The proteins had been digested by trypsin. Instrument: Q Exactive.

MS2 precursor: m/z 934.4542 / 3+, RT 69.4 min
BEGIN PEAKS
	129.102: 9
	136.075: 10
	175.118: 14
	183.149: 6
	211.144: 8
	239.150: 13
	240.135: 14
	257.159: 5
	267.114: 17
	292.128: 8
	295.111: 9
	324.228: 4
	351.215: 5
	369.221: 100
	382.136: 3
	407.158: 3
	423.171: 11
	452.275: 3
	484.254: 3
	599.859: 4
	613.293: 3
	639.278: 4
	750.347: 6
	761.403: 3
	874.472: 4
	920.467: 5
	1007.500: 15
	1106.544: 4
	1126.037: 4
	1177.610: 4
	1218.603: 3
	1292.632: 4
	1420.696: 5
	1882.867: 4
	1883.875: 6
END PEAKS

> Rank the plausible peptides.
MYQKPIIQSEYGADAVSGLHEDPPR
Conf.: 0.99
Alternatives: none close

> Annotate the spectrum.
ion	m/z
imm(Y)	136.08
y1	175.12
int PI-CO	183.15
int PI	211.14
int QK	257.16
a2	267.11
int YQ	292.13
b2	295.11
int PII	324.23
y3-H2O	351.22
y3	369.22
int HED	382.14
int YGAD	407.16
b3	423.17
y4	484.25
y5	613.29
y6	750.35
b6	761.40
b7	874.47
y8	920.47
y9	1007.50
y10	1106.54
y21²⁺	1126.04
y11	1177.61
b10	1218.60
y12	1292.63
y14	1420.70

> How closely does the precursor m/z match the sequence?
The expected m/z is 934.4570, making the error -2.9 ppm.

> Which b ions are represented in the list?
b2, b3, b6, b7 and b10.